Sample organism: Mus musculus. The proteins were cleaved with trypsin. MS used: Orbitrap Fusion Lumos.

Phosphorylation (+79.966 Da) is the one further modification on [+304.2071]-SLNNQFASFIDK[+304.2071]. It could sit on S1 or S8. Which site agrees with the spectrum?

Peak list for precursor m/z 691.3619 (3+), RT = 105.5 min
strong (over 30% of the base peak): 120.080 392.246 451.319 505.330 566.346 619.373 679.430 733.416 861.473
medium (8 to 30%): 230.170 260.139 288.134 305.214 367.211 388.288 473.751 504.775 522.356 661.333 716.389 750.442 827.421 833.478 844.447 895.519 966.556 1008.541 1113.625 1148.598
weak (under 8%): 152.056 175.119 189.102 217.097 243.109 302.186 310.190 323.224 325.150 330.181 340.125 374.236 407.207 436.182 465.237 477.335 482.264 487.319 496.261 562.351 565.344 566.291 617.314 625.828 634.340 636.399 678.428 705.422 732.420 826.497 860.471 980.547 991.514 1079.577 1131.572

Placement on S8 fits b1 at 392.246, b3 at 619.373 and b5 at 861.473; placement on S1 does not. The peptide is [+304.2071]-SLNNQFAS[+79.9663]FIDK[+304.2071]; the site is S8.

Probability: 0.99
Annotation: imm F at 120.080, int. NQ at 243.109, tag ion at 305.214, b1 at 392.246, y1 at 451.319, a2 at 477.335, b2-H2O at 487.319, b2 at 505.330, y2 at 566.346, b3 at 619.373, y8-H2O++ at 661.333, y3 at 679.430, a4 at 705.422, b4-NH3 at 716.389, b4 at 733.416, y4 at 826.497, a5 at 833.478, b5-NH3 at 844.447, b5 at 861.473, y5-H3PO4 at 895.519, y6-H3PO4 at 966.556, a6 at 980.547, b6-NH3 at 991.514, b6 at 1008.541, b7 at 1079.577, y7-H3PO4 at 1113.625, b8-H3PO4 at 1148.598